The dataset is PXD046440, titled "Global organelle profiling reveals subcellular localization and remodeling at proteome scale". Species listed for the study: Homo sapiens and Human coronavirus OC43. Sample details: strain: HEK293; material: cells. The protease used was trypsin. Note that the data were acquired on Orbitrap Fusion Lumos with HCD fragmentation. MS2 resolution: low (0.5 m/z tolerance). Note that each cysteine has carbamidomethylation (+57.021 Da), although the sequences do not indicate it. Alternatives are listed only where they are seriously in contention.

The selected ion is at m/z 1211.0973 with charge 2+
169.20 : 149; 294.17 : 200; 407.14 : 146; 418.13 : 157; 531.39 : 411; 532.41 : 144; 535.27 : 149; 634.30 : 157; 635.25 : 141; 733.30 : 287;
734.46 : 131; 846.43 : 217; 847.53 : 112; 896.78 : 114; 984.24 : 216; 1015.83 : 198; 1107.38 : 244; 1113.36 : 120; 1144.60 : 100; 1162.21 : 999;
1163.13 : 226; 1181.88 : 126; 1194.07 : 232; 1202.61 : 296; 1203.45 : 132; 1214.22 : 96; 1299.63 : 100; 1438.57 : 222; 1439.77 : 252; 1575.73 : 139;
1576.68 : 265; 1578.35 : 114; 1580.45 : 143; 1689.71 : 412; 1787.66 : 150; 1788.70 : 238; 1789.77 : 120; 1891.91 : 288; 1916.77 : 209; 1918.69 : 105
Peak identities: 418.13 (y(4)), 531.39 (y(5) +I), 1438.57 (y(13)), 1575.73 (y(14) +H), 1787.66 (y(16) +VL), 1113.36 (y(20)++), 294.17 (b(3) +VPP), 634.30 (b(6) +VLQ), 733.30 (b(7) +V), 846.43 (b(8) +L), 169.20 (a(2)), 532.41 (y(5) iso1), 734.46 (b(7) iso1), 847.53 (b(8) iso1)
Peptide candidates:
* VPPVLQVLHCGDESMLDIGGER (90%)
Mods: only the fixed ones; Intensity explained: 31%; Bonds covered: 8 of 21; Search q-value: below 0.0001; Protein match: Probable ATP-dependent RNA helicase DDX41 (DDX41, Q9UJV9); Location: 559-580; Protein's organism: Homo sapiens; Order not shown by the fragments: V1-P2, V4-Q6, C10-D17, G19-R22